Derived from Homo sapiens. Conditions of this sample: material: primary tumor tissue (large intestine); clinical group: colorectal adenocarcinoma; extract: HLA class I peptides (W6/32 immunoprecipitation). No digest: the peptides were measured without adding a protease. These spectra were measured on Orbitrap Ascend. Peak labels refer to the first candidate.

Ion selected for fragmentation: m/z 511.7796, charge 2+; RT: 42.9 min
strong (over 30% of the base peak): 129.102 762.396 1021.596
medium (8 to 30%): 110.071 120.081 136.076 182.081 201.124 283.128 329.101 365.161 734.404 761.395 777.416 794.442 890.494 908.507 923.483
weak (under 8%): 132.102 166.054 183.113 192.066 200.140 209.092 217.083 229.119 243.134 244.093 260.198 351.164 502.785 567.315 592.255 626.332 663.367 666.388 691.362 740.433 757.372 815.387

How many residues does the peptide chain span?
9 residues long.

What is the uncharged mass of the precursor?
M = (m/z − 1.00728) × 2 = 1021.545 Da.

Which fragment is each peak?
182.081 -> y1+ +Y; 283.128 -> y2+ +T; 567.315 -> y5+ +KGV; 666.388 -> y6+ +V; 794.442 -> y7+ +Q; 923.483 -> y8+ +E; 229.119 -> b2+ +VE; 740.433 -> b7+; 777.416 -> y7-NH3+; 201.124 -> a2+; 136.076 -> Y immonium

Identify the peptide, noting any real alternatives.
VEQVKGVTY (prob. 0.99)